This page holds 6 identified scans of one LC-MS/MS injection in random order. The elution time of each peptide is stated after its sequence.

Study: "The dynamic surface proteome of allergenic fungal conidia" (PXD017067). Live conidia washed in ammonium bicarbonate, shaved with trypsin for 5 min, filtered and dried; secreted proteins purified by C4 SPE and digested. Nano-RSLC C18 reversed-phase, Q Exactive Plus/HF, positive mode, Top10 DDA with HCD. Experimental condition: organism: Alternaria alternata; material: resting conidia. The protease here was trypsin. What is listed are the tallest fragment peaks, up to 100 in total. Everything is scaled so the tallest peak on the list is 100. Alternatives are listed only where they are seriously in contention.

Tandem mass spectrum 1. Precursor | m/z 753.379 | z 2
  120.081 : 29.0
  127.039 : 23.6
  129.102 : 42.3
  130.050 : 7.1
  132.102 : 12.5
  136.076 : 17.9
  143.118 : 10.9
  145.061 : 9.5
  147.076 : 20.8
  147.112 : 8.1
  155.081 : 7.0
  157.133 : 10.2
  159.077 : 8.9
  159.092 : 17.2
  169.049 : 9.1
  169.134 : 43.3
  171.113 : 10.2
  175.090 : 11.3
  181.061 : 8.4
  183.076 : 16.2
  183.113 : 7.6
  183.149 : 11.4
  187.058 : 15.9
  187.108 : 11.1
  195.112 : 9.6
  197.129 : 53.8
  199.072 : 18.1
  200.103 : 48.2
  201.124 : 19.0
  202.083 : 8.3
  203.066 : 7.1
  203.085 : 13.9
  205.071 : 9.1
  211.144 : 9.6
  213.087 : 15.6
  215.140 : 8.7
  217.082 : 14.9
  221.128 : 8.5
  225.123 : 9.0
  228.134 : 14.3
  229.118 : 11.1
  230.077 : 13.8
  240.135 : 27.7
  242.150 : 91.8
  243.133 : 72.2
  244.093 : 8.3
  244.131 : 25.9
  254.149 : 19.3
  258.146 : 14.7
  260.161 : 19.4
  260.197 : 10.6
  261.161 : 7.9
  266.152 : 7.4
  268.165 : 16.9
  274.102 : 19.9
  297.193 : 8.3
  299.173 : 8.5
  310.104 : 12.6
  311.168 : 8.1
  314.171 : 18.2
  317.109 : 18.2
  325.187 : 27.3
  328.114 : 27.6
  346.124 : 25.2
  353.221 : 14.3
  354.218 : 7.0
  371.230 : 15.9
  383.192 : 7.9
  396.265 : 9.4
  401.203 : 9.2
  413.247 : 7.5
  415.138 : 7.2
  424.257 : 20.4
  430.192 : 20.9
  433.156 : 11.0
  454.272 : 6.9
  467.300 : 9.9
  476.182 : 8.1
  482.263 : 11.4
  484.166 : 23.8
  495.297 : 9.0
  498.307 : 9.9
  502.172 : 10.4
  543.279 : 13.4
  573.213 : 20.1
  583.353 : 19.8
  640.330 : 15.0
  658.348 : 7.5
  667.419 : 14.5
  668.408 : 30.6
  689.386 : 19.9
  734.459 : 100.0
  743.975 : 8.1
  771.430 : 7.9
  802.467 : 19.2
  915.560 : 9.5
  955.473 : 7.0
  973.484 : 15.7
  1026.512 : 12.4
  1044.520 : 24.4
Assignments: 132.10: y1 +L | 260.16: y2 +Q | 258.15: b2 +EK | 371.23: b3 +I | 658.35: b6 +ESA | 771.43: b7 +L | 973.48: b9 +SD | 1044.52: b10 +A | 242.15: y2-H2O | 243.13: y2-NH3 | 314.17: y3-NH3 | 240.14: b2-H2O | 353.22: b3-H2O | 482.26: b4-H2O | 640.33: b6-H2O | 955.47: b9-H2O | 1026.51: b10-H2O
Best hit: EKIESALSDAMAQL
Confidence in the match: 0.99
tR = 44.6 min

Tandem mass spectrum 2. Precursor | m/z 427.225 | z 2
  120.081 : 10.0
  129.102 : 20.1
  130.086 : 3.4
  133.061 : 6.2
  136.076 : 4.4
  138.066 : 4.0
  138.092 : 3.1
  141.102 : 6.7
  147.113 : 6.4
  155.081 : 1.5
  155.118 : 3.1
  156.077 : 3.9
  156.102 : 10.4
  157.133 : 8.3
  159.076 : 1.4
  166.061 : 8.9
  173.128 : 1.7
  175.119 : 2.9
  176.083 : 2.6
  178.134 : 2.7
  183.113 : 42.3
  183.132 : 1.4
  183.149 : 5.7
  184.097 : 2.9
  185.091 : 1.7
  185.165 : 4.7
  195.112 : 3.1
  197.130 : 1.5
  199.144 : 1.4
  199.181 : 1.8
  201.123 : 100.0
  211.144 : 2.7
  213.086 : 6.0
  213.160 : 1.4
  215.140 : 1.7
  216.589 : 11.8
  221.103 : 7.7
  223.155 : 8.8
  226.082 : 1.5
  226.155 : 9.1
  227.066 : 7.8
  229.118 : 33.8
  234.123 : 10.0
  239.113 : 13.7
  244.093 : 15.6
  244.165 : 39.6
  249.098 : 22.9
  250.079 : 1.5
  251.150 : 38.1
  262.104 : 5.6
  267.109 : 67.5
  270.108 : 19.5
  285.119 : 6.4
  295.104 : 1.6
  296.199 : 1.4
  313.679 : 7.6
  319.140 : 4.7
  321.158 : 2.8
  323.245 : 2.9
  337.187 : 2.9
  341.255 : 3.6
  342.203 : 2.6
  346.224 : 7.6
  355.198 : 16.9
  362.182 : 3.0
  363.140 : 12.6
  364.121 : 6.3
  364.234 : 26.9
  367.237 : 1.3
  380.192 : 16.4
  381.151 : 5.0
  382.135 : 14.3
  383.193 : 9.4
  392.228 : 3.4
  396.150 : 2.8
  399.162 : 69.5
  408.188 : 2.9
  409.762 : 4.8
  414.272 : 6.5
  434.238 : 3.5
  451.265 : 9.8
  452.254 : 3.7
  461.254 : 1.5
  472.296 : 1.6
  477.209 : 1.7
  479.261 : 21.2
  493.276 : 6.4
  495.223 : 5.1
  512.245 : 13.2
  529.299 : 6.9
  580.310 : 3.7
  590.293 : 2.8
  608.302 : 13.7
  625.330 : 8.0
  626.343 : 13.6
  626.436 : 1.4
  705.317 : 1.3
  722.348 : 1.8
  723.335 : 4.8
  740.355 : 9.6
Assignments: 133.06: y1 +N | 262.10: y2 +E | 399.16: y3 +H | 512.25: y4 +L | 625.33: y5 +L | 740.36: y6 +D | 229.12: b2 +LD | 342.20: b3 +L | 244.09: y2-H2O | 381.15: y3-H2O | 382.14: y3-NH3 | 495.22: y4-NH3 | 608.30: y5-NH3 | 722.35: y6-H2O | 723.34: y6-NH3 | 201.12: a2 | 362.18: internal-LHE-H2O | 364.23: internal-LLH | 380.19: internal-LHE | 479.26: internal-DLLH | 493.28: internal-LLHE
Best hit: LDLLHEN
Confidence in the match: 0.99
tR = 28.2 min

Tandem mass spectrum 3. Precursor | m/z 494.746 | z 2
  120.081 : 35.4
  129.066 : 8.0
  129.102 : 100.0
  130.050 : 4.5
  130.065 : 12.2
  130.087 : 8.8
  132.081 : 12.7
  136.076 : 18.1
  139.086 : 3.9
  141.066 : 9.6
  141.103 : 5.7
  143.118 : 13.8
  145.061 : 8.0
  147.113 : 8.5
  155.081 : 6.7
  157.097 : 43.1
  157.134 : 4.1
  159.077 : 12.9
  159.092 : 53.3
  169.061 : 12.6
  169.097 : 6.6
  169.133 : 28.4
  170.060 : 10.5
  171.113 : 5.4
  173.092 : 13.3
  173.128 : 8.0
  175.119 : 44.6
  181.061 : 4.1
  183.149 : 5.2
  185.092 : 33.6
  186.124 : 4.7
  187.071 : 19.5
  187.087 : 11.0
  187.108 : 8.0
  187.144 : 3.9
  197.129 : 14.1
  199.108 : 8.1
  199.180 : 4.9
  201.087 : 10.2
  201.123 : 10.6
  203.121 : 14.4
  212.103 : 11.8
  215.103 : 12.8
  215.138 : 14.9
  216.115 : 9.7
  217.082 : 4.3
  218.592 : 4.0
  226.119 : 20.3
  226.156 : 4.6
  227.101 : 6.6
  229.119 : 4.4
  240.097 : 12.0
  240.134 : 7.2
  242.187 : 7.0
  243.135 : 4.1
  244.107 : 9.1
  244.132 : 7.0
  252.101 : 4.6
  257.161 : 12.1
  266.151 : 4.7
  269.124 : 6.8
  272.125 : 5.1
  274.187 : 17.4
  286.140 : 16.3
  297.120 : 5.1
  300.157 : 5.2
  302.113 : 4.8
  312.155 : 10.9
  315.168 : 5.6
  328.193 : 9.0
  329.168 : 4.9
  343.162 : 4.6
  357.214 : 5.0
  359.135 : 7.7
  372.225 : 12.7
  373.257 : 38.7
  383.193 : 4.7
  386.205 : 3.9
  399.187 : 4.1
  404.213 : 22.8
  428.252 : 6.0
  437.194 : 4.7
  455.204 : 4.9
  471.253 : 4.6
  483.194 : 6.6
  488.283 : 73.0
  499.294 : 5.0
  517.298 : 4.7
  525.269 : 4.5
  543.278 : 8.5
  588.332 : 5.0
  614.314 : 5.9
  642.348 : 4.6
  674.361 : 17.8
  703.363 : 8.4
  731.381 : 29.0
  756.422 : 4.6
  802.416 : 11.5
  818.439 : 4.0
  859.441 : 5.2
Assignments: 175.12: y1 +R | 274.19: y2 +V | 373.26: y3 +V | 488.28: y4 +D | 674.36: y5 +W | 731.38: y6 +G | 802.42: y7 +A | 859.44: y8 +G | 187.07: b2 +EG | 257.16: y2-NH3 | 471.25: y4-NH3 | 329.17: y5-NH3++ | 169.06: b2-H2O | 240.10: b3-H2O | 297.12: b4-H2O | 483.19: b5-H2O | 159.08: a2 | 359.14: internal-GWD | 159.09: imm. W
Best hit: EGAGWDVVR
Confidence in the match: 0.99
tR = 26.0 min

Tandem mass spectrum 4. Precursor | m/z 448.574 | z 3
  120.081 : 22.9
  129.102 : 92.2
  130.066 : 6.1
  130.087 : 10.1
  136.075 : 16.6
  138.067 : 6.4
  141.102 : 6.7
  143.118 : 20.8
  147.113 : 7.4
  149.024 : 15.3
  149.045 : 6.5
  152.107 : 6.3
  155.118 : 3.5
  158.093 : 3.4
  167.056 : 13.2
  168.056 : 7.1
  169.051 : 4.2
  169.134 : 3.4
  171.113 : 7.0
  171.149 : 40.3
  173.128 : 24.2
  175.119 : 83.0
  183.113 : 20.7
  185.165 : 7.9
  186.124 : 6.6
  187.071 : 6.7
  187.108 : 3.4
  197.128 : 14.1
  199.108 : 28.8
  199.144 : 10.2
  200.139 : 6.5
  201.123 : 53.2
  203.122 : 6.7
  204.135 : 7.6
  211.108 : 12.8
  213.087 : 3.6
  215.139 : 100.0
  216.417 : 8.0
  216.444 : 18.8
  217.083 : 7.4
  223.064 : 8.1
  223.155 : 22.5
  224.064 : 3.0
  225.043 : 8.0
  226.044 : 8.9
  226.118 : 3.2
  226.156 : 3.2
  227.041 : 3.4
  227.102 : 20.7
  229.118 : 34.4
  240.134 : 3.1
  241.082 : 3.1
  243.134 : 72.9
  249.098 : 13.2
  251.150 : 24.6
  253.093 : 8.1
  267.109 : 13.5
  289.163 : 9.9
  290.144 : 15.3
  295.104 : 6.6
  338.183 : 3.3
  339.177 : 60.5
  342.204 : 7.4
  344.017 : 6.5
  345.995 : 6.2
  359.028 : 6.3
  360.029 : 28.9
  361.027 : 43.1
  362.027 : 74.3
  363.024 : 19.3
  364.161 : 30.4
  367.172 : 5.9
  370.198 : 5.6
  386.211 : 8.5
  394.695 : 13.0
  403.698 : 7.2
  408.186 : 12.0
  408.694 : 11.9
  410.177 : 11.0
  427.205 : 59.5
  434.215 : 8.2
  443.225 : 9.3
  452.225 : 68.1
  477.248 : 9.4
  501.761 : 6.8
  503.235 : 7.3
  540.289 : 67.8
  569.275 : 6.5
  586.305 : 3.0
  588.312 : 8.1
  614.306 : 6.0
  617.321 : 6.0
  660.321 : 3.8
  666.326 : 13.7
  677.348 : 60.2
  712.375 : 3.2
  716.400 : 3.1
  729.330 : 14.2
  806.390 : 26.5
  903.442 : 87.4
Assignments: 175.12: y1 +R | 290.14: y2 +D | 427.21: y3 +H | 540.29: y4 +I | 677.35: y5 +H | 339.18: y5++ | 806.39: y6 +E | 403.70: y6++ | 903.44: y7 +P | 452.23: y7++ | 501.76: y8++ +V | 243.13: b2 +LE | 342.20: b3 +V | 158.09: y1-NH3 | 410.18: y3-NH3 | 660.32: y5-NH3 | 394.70: y6-H2O++ | 215.14: a2 | 169.13: internal-VP-CO | 171.15: internal-VV-CO | 197.13: internal-VP | 199.11: internal-PE-CO | 199.14: internal-VV | 201.12: internal-EV-CO | 211.11: internal-EV-H2O | 223.16: internal-HI-CO | 227.10: internal-PE | 229.12: internal-EV | 249.10: internal-EH-H2O | 251.15: internal-HI | 253.09: internal-HD | 267.11: internal-EH | 364.16: internal-PEH | 477.25: internal-PEHI | 503.24: internal-HIHD | 614.31: internal-PEHIH | 729.33: internal-PEHIHD
Best hit: LEVVPEHIHDR
Confidence in the match: 0.99
tR = 18.3 min

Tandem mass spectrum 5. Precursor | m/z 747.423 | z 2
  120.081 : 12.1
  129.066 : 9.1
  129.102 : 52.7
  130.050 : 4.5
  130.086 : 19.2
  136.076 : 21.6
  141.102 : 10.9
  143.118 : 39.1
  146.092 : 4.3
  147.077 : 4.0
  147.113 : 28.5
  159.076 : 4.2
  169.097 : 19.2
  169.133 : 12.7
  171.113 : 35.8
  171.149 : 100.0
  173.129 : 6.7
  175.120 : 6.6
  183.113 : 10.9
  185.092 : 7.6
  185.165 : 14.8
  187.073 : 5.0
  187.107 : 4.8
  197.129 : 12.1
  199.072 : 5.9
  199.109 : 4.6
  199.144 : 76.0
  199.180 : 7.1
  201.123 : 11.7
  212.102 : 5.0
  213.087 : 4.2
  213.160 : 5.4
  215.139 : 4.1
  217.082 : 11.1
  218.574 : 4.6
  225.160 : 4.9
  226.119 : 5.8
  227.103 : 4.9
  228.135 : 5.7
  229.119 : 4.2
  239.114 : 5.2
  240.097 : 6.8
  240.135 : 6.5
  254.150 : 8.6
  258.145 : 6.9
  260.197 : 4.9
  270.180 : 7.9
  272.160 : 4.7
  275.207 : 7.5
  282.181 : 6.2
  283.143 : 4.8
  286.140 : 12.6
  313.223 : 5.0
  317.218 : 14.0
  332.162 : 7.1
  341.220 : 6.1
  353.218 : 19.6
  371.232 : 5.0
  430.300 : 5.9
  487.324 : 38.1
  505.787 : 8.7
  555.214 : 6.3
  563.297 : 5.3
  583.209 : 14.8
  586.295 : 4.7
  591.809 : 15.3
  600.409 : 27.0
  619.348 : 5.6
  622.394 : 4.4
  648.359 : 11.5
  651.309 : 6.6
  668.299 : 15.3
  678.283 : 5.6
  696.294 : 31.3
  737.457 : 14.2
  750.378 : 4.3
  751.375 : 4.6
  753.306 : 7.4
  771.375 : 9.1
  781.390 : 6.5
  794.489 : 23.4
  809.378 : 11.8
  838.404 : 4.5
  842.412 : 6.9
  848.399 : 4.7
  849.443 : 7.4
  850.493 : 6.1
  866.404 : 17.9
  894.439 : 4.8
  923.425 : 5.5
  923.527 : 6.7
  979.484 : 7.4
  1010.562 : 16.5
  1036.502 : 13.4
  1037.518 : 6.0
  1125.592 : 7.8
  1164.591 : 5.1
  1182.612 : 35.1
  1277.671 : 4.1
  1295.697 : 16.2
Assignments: 147.11: y1 +K | 260.20: y2 +I | 317.22: y3 +G | 430.30: y4 +L | 487.32: y5 +G | 600.41: y6 +I | 794.49: y8 +GH | 923.53: y9 +E | 1010.56: y10 +S | 505.79: y10++ | 1125.59: y11 +D | 563.30: y11++ | 1182.61: y12 +G | 591.81: y12++ | 1295.70: y13 +I | 199.14: b2 +VV | 894.44: b9 | 129.10: y1-H2O | 130.09: y1-NH3 | 1164.59: y12-H2O | 171.15: a2 | 143.12: internal-IG-CO | 159.08: internal-EG-CO | 171.11: internal-IG | 185.17: internal-VI-CO | 187.07: internal-EG | 199.07: internal-SE-H2O | 213.16: internal-VI | 217.08: internal-SE | 228.14: internal-GLG | 270.18: internal-VIG | 286.14: internal-IGD | 341.22: internal-IGLG
Best hit: VVIGDSEGHIGLGIK
Confidence in the match: 0.99
tR = 31.9 min

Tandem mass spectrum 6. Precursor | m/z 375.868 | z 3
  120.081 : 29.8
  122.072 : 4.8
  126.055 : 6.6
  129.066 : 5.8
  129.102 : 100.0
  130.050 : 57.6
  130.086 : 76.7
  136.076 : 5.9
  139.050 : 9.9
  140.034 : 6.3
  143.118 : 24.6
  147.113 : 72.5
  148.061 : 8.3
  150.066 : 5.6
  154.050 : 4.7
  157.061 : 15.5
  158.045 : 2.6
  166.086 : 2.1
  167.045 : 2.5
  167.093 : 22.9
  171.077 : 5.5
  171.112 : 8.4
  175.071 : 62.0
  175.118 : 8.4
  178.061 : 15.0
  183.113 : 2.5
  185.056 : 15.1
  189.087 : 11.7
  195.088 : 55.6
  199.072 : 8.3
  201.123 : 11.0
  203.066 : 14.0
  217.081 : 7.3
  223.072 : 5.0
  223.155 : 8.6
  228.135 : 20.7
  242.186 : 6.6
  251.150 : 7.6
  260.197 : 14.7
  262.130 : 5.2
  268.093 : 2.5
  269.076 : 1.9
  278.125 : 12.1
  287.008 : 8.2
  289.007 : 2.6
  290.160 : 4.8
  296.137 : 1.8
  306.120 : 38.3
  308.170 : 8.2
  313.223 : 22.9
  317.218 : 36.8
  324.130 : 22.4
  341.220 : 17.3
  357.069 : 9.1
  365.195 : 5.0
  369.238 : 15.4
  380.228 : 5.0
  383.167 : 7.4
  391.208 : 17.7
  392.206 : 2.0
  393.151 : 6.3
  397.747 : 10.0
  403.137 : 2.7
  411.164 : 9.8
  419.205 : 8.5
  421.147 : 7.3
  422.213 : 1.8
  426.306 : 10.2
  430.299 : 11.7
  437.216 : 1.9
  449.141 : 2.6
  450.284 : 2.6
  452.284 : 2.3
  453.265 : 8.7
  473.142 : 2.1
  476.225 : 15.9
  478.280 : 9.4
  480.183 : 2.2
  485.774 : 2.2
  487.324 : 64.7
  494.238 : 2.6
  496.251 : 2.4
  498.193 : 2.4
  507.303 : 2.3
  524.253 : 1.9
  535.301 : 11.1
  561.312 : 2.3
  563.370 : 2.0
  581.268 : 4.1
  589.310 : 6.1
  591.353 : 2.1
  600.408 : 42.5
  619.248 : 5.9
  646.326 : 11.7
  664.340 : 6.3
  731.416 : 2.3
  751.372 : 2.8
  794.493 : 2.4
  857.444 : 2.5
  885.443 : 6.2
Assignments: 147.11: y1 +K | 260.20: y2 +I | 317.22: y3 +G | 430.30: y4 +L | 487.32: y5 +G | 600.41: y6 +I | 369.24: y7++ +H | 794.49: y8 +G | 397.75: y8++ | 203.07: b2 +DS | 129.10: y1-H2O | 130.09: y1-NH3 | 242.19: y2-H2O | 453.27: y9-H2O++ | 185.06: b2-H2O | 175.07: a2 | 228.14: internal-GLG | 306.12: internal-EGH-H2O | 308.17: internal-GHI | 324.13: internal-EGH | 341.22: internal-IGLG | 365.20: internal-GHIG | 411.16: internal-SEGH | 437.22: internal-EGHI
Best hit: DSEGHIGLGIK
Confidence in the match: 0.99
tR = 21.4 min